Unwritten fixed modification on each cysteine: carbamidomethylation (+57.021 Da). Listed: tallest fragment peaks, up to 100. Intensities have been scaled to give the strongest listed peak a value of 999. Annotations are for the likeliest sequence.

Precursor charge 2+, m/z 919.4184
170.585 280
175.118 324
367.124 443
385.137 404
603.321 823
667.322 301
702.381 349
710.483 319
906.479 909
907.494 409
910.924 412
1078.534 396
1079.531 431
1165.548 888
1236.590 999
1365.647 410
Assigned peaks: 1236.590 -> y13+, 906.479 -> y9+, 1165.548 -> y12+, 603.321 -> y6+, 1079.531 -> y11+ M+1, 1365.647 -> y14+, 385.137 -> b4-NH3+, 1078.534 -> y11+, 702.381 -> y7+, 175.118 -> y1+
Best candidate: QDGTAEASGDGFVGQATAR (high)
Chemical formula: C74H116N24O31 | Monoisotopic mass: 1836.8238 Da | Intensity explained: 73% | Bonds covered: 8 of 18 | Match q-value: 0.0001 | Protein match: RuvB-like helicase (ASPBRDRAFT_30720, A0A1L9UH03) | Position in protein: 29-47 | Taxon: Aspergillus brasiliensis | Neutral mass: 1836.822 Da | Residues whose order the peaks leave open: Q1-A5, G9-D10, G11-F12, G14-A18

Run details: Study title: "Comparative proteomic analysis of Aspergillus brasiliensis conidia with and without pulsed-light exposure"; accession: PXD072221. Species of origin: Aspergillus brasiliensis CBS 101740. Sample conditions: strain: CBS 101740; material: conidia; treatment: untreated control; dose: 0 J/cm2. Peptides were produced with trypsin as the protease. These spectra were measured on Q Exactive HF.